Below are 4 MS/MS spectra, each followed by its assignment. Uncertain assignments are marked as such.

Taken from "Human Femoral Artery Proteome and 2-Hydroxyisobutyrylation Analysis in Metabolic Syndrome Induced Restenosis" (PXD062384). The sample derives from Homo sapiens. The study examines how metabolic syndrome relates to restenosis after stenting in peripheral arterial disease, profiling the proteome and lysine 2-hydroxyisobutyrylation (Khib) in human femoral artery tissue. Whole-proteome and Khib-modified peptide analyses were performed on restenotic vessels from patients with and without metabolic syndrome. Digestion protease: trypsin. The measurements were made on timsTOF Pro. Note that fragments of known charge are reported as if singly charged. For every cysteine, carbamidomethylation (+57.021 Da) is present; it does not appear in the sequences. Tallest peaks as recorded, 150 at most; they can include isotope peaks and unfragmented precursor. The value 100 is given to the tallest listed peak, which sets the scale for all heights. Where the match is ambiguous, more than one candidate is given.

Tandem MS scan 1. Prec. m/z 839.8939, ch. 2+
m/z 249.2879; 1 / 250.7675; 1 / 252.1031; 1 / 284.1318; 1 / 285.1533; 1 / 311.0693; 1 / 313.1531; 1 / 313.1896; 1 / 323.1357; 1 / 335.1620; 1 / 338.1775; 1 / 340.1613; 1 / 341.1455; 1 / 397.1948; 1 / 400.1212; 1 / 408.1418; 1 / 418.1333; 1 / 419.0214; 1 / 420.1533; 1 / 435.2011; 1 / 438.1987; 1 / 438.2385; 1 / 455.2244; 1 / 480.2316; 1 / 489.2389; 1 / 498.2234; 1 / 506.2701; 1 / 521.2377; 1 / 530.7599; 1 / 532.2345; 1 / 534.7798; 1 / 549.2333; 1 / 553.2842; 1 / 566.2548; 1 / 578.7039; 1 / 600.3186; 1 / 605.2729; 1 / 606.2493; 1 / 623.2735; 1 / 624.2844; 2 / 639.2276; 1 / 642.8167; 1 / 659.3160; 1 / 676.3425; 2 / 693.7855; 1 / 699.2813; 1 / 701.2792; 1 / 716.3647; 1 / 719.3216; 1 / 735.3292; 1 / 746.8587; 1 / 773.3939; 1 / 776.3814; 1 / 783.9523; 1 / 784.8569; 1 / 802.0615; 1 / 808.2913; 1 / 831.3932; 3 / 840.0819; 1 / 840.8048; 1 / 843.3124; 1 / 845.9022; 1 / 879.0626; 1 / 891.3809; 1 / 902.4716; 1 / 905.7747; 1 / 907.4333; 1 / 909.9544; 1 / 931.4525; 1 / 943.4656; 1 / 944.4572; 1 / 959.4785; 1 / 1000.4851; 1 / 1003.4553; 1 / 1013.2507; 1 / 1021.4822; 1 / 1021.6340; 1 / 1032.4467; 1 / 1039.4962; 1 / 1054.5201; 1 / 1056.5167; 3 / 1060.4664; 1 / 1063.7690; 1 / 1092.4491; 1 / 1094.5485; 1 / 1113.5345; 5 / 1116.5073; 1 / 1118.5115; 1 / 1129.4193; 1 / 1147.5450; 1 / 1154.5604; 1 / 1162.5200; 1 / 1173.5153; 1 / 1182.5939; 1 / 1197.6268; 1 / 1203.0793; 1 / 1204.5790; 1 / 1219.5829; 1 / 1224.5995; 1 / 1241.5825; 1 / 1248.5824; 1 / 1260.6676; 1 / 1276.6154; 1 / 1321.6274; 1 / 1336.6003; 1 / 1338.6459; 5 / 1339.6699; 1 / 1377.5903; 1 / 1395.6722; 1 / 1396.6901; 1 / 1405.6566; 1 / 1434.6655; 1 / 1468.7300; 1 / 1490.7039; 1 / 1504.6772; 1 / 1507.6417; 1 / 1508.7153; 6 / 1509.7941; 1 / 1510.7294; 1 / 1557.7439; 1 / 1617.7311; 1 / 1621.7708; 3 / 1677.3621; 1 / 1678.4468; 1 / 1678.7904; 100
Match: GP(+15.99)P(+15.99)GPQGP(+15.99)P(+15.99)GPP(+15.99)GPSFR [0.20] or GP(+15.99)P(+15.99)GPQGPP(+15.99)GP(+15.99)P(+15.99)GPSFR [0.15] or other [0.65]
Too few site-determining ions to place the modification firmly.
Assignments under the best match: precursor (1678.7904); y15 (1508.7153); y11 (1113.5345); y13 (1338.6459); y10 (1056.5167); y16 (1621.7708); precursor-NH3 2+ (831.3932); y6 (676.3425); b7 (623.2735); b6 (566.2548); b6-NH3 (549.2333); y7 (773.3939); b7-NH3 (606.2493); y12 (1241.5825); b7-H2O (605.2729); y9 (943.4656); y4 (506.2701); b4 (341.1455); y10-NH3 (1039.4962); b5 (438.1987); b12 (1116.5073); b11 (1003.4553); y6-NH3 (659.3160); internal-GPQG (340.1613); b4-H2O (323.1357); a4 (313.1531); y15-H2O (1490.7039); b16 (1504.6772); b13 (1173.5153); y14 (1395.6722); y13-NH3 (1321.6274)

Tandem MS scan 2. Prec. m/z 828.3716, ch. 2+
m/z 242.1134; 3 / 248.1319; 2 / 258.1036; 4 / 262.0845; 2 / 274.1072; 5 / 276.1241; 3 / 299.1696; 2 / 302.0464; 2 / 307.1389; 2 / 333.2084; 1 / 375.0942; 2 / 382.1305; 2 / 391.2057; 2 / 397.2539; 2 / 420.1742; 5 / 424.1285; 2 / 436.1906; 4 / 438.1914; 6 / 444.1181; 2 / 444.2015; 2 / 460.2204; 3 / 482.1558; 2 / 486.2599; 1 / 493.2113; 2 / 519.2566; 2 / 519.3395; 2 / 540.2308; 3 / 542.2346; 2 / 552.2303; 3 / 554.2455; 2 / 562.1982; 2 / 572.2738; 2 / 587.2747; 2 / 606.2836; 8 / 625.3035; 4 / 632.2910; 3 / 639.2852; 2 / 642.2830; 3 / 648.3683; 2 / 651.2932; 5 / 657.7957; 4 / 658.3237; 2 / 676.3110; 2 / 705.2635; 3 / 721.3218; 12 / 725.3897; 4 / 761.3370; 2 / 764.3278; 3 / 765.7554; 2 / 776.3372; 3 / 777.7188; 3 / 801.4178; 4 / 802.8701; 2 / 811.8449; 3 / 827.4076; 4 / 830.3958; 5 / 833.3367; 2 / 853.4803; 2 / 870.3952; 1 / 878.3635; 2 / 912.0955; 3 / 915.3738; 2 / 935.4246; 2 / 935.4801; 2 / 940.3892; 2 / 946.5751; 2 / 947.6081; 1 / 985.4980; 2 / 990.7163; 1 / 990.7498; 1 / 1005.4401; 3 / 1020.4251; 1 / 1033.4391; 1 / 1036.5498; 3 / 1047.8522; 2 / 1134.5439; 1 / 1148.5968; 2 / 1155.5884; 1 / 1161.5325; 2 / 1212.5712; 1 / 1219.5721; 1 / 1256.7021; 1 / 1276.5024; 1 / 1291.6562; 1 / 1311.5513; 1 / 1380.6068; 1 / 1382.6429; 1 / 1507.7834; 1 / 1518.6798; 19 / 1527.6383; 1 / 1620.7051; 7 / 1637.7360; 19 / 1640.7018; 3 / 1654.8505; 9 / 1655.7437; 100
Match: HHYNVHFN(+0.98)GLECK [0.98]
Calculated monoisotopic mass: 1654.7311 Da
Species: Homo sapiens
Assignments: precursor (1655.7437); y12 (1518.6798); y6 (721.3218); y5 (606.2836); b3 (438.1914); b3-H2O (420.1742); b5 (651.2932); y3 (436.1906); b4 (552.2303); y8 (1005.4401); b7 (935.4246); b9 2+ (554.2455); y2 (307.1389); b8-NH3 (1033.4391)

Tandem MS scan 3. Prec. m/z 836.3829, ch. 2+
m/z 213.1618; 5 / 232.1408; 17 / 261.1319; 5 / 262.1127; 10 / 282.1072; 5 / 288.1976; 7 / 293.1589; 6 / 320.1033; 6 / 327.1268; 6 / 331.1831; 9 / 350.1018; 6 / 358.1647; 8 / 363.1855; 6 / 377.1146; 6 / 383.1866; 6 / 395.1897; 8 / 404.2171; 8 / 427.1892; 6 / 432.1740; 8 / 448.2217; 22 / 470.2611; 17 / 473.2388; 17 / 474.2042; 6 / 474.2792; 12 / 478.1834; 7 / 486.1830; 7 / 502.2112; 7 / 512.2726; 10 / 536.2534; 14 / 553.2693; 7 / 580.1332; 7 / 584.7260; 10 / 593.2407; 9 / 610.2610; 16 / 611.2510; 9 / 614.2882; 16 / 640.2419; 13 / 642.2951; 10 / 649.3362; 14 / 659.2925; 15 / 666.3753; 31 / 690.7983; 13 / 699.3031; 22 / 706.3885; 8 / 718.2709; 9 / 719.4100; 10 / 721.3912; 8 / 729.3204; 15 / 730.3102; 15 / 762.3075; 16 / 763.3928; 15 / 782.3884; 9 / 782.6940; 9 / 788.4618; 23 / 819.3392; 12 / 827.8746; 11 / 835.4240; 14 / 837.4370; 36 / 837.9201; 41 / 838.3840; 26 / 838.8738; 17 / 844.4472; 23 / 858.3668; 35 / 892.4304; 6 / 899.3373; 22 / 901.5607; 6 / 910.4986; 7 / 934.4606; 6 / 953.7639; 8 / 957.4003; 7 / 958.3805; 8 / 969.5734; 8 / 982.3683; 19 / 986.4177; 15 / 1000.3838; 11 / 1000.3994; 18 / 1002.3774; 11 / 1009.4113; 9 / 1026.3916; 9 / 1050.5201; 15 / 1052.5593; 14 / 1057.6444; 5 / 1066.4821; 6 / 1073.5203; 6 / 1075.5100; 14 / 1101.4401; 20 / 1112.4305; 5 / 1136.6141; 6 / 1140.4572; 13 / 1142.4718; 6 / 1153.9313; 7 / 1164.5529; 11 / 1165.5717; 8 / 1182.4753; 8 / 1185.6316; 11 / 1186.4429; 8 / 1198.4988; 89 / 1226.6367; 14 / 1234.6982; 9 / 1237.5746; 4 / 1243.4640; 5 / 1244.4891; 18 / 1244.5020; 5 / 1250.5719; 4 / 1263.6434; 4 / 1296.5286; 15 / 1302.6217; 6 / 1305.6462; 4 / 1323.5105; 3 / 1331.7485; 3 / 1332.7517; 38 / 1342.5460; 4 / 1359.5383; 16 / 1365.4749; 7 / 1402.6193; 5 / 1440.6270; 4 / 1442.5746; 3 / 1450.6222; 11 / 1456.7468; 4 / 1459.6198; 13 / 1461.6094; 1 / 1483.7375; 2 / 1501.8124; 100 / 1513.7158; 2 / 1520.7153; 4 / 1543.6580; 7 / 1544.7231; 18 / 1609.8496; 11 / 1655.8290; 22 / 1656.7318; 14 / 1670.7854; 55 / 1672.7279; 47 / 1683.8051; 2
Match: LVFNPDQEDLD(-18.01)GDGR [0.45] or LVFNPDQEDLDGD(-18.01)GR [0.45] or other [0.10]
Too few site-determining ions to place the modification firmly.
Species: Homo sapiens
Assignments under the best match: y11 (1198.4988); y8 (858.3668); y10 (1101.4401); y2 (232.1408); y6 (614.2882); y13 2+ (730.3102); y9 (986.4177); y7 (729.3204); y13 (1459.6198); b4 (474.2792); precursor-NH3 2+ (827.8746); b2 (213.1618); b13 (1440.6270); b11-H2O (1250.5719); y13-NH3 (1442.5746)

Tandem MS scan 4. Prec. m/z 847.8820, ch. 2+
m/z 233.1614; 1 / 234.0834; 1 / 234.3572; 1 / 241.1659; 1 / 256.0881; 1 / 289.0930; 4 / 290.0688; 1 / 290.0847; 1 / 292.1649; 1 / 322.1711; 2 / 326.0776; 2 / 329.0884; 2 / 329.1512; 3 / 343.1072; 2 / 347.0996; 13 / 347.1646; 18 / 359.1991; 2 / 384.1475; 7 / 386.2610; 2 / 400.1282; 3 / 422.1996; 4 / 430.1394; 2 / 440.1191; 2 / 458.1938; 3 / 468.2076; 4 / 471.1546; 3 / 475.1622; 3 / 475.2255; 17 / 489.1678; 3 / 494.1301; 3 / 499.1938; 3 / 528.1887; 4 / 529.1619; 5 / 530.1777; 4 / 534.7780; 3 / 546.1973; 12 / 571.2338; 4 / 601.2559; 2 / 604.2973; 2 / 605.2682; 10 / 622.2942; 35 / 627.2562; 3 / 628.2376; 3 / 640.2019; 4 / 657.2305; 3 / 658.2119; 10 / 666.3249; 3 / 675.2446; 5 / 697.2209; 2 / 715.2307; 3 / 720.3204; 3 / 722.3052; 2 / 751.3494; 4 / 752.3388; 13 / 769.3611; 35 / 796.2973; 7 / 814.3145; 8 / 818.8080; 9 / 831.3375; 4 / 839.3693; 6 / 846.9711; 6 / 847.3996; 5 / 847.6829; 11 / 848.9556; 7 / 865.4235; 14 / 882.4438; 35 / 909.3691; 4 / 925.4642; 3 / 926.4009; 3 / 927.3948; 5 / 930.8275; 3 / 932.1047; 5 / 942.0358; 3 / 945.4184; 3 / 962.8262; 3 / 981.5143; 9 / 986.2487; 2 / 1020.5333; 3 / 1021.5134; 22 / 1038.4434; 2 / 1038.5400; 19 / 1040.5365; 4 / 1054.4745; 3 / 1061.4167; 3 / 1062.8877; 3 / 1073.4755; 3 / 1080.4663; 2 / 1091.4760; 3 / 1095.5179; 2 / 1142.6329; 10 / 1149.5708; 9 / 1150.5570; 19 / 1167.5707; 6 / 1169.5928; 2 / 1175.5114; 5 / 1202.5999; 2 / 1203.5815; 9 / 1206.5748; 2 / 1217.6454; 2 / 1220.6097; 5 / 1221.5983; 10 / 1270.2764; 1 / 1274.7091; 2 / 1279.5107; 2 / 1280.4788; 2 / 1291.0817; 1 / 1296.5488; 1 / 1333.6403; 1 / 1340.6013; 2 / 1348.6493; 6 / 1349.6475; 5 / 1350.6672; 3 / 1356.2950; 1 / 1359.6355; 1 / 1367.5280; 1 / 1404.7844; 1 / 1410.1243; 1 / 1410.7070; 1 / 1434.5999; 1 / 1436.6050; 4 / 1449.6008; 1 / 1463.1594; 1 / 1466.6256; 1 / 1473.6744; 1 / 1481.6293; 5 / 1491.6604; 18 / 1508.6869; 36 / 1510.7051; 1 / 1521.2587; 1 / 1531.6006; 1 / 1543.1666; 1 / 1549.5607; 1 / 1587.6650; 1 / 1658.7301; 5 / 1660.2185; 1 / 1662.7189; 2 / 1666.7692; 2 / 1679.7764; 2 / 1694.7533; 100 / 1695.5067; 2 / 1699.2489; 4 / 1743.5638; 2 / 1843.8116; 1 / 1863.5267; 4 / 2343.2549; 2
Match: GECQAE(-18.01)GVLFFQGDR [0.90]
Calculated monoisotopic mass: 1693.7519 Da
Species: Homo sapiens
Assignments: precursor (1694.7533); y13 (1508.6869); y5 (622.2942); y7 (882.4438); y6 (769.3611); y9-NH3 (1021.5134); y9 (1038.5400); y3 (347.1646); y13-NH3 (1491.6604); y4 (475.2255); y7-NH3 (865.4235); y6-NH3 (752.3388); b3 (347.0996); b5 (546.1973); y5-NH3 (605.2682); y10 (1149.5708); y11-NH3 (1203.5815); y8 (981.5143); b8-NH3 (796.2973); y12 (1348.6493); precursor-NH3 2+ (839.3693); y11 (1220.6097); b5-NH3 (529.1619); y12 13C (1349.6475); b6-NH3 (640.2019); y6-H2O (751.3494); b5-H2O (528.1887); b9-NH3 (909.3691); b9 (926.4009); y9-H2O (1020.5333); b10 (1073.4755); y4-NH3 (458.1938); y12-NH3 2+ (666.3249); y3-H2O (329.1512); b6 (657.2305); b4 (475.1622); b7-NH3 (697.2209); y11-H2O (1202.5999); b3-H2O (329.0884)